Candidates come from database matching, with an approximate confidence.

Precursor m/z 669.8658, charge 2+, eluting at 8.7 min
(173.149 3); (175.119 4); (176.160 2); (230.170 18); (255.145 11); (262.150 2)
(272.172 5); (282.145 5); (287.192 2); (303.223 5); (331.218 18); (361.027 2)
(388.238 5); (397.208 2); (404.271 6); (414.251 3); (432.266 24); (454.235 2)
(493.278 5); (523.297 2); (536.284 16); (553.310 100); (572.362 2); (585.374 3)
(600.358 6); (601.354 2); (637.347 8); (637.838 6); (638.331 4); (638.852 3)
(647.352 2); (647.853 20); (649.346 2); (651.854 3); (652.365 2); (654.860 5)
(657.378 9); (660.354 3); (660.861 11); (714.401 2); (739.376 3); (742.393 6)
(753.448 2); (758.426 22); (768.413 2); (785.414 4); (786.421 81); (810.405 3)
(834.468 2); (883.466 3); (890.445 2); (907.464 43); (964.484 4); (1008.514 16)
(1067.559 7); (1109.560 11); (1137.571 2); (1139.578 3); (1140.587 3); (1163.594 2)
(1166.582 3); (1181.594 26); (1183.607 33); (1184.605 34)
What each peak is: y1 = 175.119, cleaved tag = 230.170, y2-NH3 = 255.145, y2 = 272.172, PPS internal = 282.145, a1 = 303.223, b1 = 331.218, a2 = 404.271, b2-H2O = 414.251, b2 = 432.266, y9++ = 454.235, y5-NH3 = 536.284, y5 = 553.310, a4 = 572.362, b4 = 600.358, b5 = 657.378, parent-H2O++ = 660.861, y7 = 739.376, a6 = 758.426, b6-H2O = 768.413, b6 = 786.421, y8 = 810.405, b7 = 883.466, y9-NH3 = 890.445, y9 = 907.464, y10 = 1008.514, b9 = 1067.559
Best candidate: [TMT6plex]-TTPAGEPPSPR
Confidence: 99%
Modified residues: a TMT 6/10/11-plex tag on the N-terminus; Molecular formula: C55[13C]4H96N15[15N]O19; Theoretical neutral mass: 1337.7142 Da; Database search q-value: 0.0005; Neutral mass: 1337.717 Da

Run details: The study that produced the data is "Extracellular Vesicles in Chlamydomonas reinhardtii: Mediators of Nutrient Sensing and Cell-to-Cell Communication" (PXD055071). The sample analysed here came from Chlamydomonas reinhardtii. Proteins were subjected to digestion with trypsin. Acquisition details: instrument Orbitrap Fusion, fragmentation HCD.